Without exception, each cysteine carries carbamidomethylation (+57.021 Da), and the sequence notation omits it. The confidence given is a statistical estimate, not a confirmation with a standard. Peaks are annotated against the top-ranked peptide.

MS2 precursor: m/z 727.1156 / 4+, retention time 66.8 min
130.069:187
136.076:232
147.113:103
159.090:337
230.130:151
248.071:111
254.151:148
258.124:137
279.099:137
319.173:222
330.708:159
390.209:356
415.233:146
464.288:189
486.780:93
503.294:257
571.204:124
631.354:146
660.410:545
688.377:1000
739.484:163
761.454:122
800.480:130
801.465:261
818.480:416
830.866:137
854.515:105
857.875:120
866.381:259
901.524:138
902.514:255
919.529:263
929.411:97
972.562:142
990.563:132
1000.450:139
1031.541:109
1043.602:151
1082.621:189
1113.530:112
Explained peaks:
147.113,y1 +K
464.288,y4 +FAV
660.410,y6 +PV
330.708,y6++
761.454,y7 +T
818.480,y8 +G
919.529,y9 +T
990.563,y10 +A
258.124,b2 +WA
830.866,b15++
866.381,b16++ +A
901.524,y9-H2O
972.562,y10-H2O
486.780,y10-H2O++
1043.602,y11-H2O
857.875,b16-NH3++
230.130,a2
248.071,int SC
415.233,int PVFA
159.090,imm W
Peptide call: WASCNIFSTQDHAAAAIAATGTPVFAVK (90%)
Calculated mass: 2904.4229 Da | Bond coverage: 10 of 27 | Protein: Adenosylhomocysteinase (ahcY, Q57AG3) | Taxon: Brucella abortus
Probable second peptide in the scan: YDYEYLGSSAETLGQLASGR (3+), giving b2 279.099, y3 319.173, y4 390.209, y5 503.294, b4 571.204, y6 631.354, y7 688.377, y8 801.465, y9 902.514

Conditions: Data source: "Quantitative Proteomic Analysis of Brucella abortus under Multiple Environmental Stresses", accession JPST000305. Sample from Brucella abortus. Conditions of this sample: strain: 104-M; material: cells. Proteolysis: trypsin. The instrument in this experiment was Q Exactive.